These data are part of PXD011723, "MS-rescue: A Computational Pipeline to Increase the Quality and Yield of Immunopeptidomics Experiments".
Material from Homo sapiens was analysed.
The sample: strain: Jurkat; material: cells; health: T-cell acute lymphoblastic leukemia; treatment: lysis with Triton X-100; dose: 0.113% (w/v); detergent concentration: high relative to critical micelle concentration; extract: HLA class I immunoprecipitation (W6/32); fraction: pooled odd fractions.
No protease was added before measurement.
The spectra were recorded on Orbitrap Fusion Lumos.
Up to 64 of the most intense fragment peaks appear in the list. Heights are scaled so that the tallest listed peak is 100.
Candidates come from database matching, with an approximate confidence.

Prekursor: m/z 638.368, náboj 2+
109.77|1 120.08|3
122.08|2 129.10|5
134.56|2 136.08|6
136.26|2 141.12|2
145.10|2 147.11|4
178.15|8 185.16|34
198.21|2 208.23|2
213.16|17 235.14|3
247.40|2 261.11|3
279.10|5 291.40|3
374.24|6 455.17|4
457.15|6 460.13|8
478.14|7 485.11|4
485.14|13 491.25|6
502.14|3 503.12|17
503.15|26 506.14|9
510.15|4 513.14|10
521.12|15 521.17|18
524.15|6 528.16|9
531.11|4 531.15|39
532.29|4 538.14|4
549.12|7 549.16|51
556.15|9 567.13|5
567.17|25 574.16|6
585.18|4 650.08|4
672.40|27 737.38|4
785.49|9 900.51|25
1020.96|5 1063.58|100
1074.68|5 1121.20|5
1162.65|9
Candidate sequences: {"IVYDIAQVNLK": "99%"}
Modified residues: none
Formula: C59H98N14O17
Theoretical neutral mass: 1274.7234 Da
Bond coverage: 7 of 10
Observed mass: 1274.721 Da
Order taken from the database: A6-V8, N9-L10
Fragment ions:
147.11: y1
374.24: y3
672.40: y6
785.49: y7
900.51: y8
1063.58: y9
532.29: y9++
1162.65: y10
213.16: b2
491.25: b4
129.10: y1-H2O
185.16: a2
136.08: immonium Y